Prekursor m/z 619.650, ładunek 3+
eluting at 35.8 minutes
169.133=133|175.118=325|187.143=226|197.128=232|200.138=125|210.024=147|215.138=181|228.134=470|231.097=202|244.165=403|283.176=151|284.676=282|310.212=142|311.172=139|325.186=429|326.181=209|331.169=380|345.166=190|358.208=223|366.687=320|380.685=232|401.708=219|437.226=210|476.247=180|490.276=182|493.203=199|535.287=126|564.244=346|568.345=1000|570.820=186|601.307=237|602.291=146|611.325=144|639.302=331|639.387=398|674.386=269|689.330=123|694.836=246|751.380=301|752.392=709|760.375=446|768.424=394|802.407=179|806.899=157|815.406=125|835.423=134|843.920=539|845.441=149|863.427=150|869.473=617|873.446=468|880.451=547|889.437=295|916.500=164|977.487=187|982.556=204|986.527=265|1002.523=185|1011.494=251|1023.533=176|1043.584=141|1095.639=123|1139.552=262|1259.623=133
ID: [Carbamidomethyl]-IGQLEEQLEQEAKER
ID confidence: 85%
Modified residues: carbamidomethylation on the N-terminus
Formula: C77H129N23O30
Calculated mass: 1855.9276 Da
Intensity explained: 17%
Bonds covered: 8 of 14
Observed mass: 1855.928 Da
What each peak is:
mz,ion
175.118,y1
200.138,a2
228.134,b2
694.836,y11^2+
751.380,y12^2+
806.899,y13-NH3^2+
815.406,y13^2+
843.920,y14^2+
889.437,y7
1002.523,y8
1259.623,y10

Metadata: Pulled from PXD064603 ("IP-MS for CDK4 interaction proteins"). The sample derives from Homo sapiens. Sample conditions: strain: HEK-293T; material: cells; genotype: Flag empty vector; treatment: anti-Flag immunoprecipitation; time: 48 h after transfection; extract: Flag M2-agarose pull-down, SDS-PAGE. Protein cleavage by trypsin. Instrument: Orbitrap Fusion Lumos, HCD.